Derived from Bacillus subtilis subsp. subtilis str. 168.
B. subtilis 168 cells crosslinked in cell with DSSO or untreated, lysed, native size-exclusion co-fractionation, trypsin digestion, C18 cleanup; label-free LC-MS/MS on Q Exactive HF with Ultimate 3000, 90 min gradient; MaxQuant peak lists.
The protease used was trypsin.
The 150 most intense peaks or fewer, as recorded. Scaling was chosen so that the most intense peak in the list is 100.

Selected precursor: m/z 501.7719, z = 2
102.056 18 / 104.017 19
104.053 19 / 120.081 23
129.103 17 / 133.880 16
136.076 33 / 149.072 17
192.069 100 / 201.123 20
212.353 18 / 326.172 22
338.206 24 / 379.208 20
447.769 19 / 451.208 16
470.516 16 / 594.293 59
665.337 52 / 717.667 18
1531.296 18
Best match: [-17.0265]-QIIASQFGR
Match confidence: 90%
Also possible: none
Mods: cyclisation to pyroglutamate on the N-terminus; Calculated mass: 1001.5294 Da; Share of listed intensity explained: 32%; Species: Bacillus subtilis; Precursor neutral mass: 1001.529 Da; Order taken from the database: Q1-I3, S5-Q6, F7-R9
Labelled peaks: [(379.21, "y3"), (594.29, "y5"), (665.34, "y6"), (338.21, "b3"), (120.08, "immonium F")]